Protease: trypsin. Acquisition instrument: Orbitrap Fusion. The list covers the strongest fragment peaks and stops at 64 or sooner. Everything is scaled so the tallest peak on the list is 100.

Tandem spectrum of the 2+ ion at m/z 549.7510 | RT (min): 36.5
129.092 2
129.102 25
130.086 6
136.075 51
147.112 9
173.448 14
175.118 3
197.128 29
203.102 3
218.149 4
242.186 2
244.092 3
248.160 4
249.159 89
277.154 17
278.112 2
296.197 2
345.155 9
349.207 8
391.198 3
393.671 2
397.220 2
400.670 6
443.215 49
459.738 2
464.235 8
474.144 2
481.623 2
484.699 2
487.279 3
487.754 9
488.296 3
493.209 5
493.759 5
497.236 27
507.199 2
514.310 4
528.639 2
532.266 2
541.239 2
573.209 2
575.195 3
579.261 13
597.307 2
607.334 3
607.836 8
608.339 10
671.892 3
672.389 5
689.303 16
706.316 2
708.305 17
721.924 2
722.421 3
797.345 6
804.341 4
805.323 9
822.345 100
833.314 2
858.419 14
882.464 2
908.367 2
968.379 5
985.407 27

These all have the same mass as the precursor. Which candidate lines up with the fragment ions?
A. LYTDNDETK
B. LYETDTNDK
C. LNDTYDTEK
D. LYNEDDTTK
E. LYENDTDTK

Select D (LYNEDDTTK). Match counts for b and y ions: 6 for A, 5 for B, 3 for C, 11 for D and 8 for E.

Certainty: 0.99
Annotated peaks: 147.112 = y1 +K, 248.160 = y2 +T, 349.207 = y3 +T, 464.235 = y4 +D, 579.261 = y5 +D, 708.305 = y6 +E, 822.345 = y7 +N, 985.407 = y8 +Y, 493.209 = y8^2, 277.154 = b2 +LY, 391.198 = b3 +N, 129.102 = y1-18, 130.086 = y1-17, 804.341 = y7-18, 805.323 = y7-17, 968.379 = y8-17, 484.699 = y8-17^2, 249.159 = a2, 541.239 = precursor-17^2, 203.102 = int. TT, 244.092 = int. NE, 278.112 = int. YN, 474.144 = int. NEDD, 136.075 = imm Y